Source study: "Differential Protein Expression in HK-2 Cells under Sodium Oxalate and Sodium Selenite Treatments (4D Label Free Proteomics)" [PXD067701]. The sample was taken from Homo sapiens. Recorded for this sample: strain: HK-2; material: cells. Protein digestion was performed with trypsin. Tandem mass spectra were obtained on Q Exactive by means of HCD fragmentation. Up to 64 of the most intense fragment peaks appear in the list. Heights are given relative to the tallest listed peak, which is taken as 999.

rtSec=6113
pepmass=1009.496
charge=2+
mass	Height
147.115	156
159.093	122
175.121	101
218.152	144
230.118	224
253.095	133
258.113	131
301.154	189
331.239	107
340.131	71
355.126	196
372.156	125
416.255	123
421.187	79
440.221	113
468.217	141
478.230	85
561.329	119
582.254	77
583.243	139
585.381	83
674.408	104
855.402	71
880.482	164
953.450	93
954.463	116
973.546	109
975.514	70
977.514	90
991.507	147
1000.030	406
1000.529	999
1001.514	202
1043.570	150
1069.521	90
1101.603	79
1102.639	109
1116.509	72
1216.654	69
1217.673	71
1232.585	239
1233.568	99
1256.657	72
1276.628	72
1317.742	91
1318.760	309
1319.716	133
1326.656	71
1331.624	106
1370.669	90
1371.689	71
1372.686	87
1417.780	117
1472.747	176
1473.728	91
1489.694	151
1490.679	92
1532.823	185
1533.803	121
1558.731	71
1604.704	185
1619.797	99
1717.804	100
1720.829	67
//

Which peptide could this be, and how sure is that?
TQALDGTVYDVMFVSTDR [0.99]

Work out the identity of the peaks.
y1 175.121, b2 230.118, b3 301.154, y4 478.230, y7 855.402, y8 954.463, y10 1232.585, y11 1331.624, y13 1489.694, y14 1604.704, y15 1717.804

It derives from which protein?
Semaphorin-4D (SEMA4D, Q92854), residues 428 to 445.